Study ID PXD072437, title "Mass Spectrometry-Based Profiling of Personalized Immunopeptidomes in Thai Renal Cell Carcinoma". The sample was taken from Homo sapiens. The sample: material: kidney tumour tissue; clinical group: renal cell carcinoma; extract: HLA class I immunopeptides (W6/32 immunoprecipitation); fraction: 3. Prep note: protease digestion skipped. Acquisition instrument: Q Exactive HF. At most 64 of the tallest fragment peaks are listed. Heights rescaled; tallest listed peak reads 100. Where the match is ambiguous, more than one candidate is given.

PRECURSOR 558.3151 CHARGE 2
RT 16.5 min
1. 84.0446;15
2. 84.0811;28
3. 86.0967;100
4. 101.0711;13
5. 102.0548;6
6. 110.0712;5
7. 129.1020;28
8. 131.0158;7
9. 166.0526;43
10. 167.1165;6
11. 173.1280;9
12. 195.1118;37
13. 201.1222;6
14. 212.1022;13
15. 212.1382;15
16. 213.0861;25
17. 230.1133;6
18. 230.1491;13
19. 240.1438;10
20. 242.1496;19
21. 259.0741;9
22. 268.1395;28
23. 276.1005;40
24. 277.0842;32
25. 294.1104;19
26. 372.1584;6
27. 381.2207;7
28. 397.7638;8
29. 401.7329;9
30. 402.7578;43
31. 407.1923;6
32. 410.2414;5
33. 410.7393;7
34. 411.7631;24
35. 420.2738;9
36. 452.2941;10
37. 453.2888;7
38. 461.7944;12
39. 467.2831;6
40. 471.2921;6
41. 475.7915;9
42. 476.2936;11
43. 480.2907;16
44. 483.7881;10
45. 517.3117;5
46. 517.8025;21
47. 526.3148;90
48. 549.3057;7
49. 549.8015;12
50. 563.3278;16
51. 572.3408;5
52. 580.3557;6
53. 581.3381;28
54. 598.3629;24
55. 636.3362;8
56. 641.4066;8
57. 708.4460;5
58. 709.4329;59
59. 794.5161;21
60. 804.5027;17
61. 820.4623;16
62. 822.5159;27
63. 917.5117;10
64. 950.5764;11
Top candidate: (pyro)-QRIVTKLQM(ox) - 0.99
Modifications: cyclisation to pyroglutamate on the N-terminus and oxidation on M9
Theoretical neutral mass: 1114.6169 Da
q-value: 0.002
Source protein: Plectin (PLEC, Q15149)
Position in protein: 532-540
Observed mass: 1114.616 Da
Residues whose order the peaks leave open: Q1-R2
Peak labels: 86.0967 is imm(L/I); 526.3148 is precursor-CH4SO²⁺; 709.4329 is b6; 166.0526 is y1; 402.7578 is b7-H2O²⁺; 276.1005 is y2-H2O; 277.0842 is y2-NH3; 268.1395 is b2; 581.3381 is b5; 84.0811 is imm(K-NH3); 822.5159 is b7; 411.7631 is b7²⁺; 794.5161 is a7; 294.1104 is y2; 242.1496 is int(LQ); 804.5027 is b7-H2O; 563.3278 is b5-H2O; 480.2907 is b4; 84.0446 is a1; 212.1382 is int(TK-H2O); 101.0711 is imm(Q); 230.1491 is int(TK); 549.8015 is precursor-NH3²⁺; 950.5764 is b8; 452.2941 is a4; 240.1438 is a2; 475.7915 is b8²⁺; 173.1280 is int(VT-CO); 636.3362 is y5; 381.2207 is b3; 549.3057 is precursor-H2O²⁺; 407.1923 is y3; 102.0548 is y1-CH4SO; 230.1133 is y2-CH4SO; 471.2921 is y4-CH4SO; 201.1222 is int(VT); 572.3408 is y5-CH4SO